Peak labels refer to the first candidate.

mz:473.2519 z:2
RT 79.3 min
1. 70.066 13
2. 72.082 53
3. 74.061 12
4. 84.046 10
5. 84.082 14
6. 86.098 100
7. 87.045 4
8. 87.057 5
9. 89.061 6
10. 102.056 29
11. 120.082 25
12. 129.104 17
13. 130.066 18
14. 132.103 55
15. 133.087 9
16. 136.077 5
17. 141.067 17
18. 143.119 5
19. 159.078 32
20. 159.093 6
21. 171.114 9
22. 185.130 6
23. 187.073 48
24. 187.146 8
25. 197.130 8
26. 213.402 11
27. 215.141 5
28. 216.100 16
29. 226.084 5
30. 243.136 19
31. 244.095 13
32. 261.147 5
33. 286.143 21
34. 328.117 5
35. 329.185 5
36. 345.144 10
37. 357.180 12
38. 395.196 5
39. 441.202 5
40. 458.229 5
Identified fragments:
132.103: y1 +L
261.147: y2 +E
187.073: b2 +GE
286.143: b3 +V
357.180: b4 +A
243.136: y2-H2O
458.229: y4-H2O
159.078: a2
329.185: a4
143.119: VA-CO internal
171.114: VA internal
185.130: AL internal
187.146: LT-CO internal
197.130: LT-H2O internal
215.141: LT internal
216.100: TN internal
226.084: NE-H2O internal
244.095: NE internal
345.144: TNE internal
72.082: imm. V
74.061: imm. T
84.046: imm. E-H2O
86.098: imm. L/I
87.057: imm. N
102.056: imm. E
Peptide candidates:
  GEVALTNEL [99%]
Molecular formula: C40H68N10O16
Calculated mass: 944.4815 Da
Error: +8.2 ppm
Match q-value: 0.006
From protein: Coiled-coil domain-containing protein 110 (CCDC110, Q8TBZ0)
Position in protein: 258-266
Organism: Homo sapiens
Observed mass: 944.489 Da

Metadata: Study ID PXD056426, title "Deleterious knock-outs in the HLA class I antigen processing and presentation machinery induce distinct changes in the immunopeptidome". Sample origin: Homo sapiens. Conditions of this sample: strain: HAP1; material: cultured cells; extract: HLA class I immunopeptides (W6/32 immunoprecipitation). No protease was added before measurement. The instrument in this experiment was Q Exactive HF; ions were fragmented by HCD.